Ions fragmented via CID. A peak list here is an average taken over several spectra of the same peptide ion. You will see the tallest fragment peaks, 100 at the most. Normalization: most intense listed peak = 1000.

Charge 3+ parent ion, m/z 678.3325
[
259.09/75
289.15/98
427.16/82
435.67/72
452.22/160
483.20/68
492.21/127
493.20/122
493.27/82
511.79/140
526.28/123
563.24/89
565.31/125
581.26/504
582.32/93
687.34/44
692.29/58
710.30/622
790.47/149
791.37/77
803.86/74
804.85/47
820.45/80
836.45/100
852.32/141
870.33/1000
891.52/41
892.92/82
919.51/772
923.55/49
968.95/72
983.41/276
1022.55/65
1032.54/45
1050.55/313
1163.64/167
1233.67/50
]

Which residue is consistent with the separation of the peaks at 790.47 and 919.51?
Measured gap 129.04 versus residue mass 129.04: a match to glutamate (E).

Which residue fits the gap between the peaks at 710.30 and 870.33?
Peak-to-peak difference 160.03; matches cysteine (C) with carbamidomethylation, residue mass 160.03.

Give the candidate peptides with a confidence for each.
- VDVIHLLEMLC[+57.0215]EEYGGR	firm

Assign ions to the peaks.
289.15 (y3), 452.22 (y4), 581.26 (y5), 710.30 (y6), 870.33 (y7), 435.67 (y7++), 983.41 (y8), 492.21 (y8++), 803.86 (y13++), 790.47 (b7), 919.51 (b8), 1050.55 (b9), 1163.64 (b10), 582.32 (b10++), 791.37 (b13++), 563.24 (y5-H2O), 692.29 (y6-H2O), 852.32 (y7-H2O), 427.16 (y7-NH3++), 483.20 (y8-H2O++), 1032.54 (b9-H2O), 891.52 (a8), 1022.55 (a9), 259.09 (int EE), 493.27 (int HLLE)

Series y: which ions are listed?
y3, y4, y5, y6, y7, y8 and y13.